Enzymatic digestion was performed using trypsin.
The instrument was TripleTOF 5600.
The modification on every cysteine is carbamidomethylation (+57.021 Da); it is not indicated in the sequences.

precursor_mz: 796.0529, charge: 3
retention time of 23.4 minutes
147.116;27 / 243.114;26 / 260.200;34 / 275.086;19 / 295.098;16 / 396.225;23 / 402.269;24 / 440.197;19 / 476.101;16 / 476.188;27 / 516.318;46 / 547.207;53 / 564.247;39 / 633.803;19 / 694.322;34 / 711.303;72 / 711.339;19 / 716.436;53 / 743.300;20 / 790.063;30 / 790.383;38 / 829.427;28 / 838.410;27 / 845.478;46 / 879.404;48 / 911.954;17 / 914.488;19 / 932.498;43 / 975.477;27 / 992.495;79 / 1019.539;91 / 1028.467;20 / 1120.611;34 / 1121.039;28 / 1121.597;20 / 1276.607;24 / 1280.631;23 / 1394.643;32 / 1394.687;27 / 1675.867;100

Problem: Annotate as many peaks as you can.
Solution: y16 at 1675.867, y10 at 1019.539, b9 at 992.495, b6 at 711.303, y7 at 716.436, b5-NH3 at 547.207, b8 at 879.404, y5 at 516.318, y8 at 845.478, y9 at 932.498, b5 at 564.247, p-NH3+++ at 790.383, y11 at 1120.611, y2 at 260.200, y13 at 1394.643, p-H2O+++ at 790.063, y16-H2O++ at 829.427, y21-NH3++ at 1121.039, b4-NH3 at 476.188, y1 at 147.116, y16++ at 838.410, b9-NH3 at 975.477, b2 at 243.114, y4 at 402.269, internal PAIN at 396.225, y12 at 1280.631, y9-H2O at 914.488, y17++ at 911.954

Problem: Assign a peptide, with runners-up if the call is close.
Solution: QNSYAFPAINCTSSETVNAAIK
Probability correct: 99%

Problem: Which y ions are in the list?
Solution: y1, y2, y4, y5, y7, y8, y9, y10, y11, y12, y13, y16 and y17.

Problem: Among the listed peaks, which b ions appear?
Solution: b2, b5, b6, b8 and b9.

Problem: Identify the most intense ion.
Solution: m/z 1675.867 is due to y16, that is, the last 16 residues (PAINCTSSETVNAAIK), charge 1+.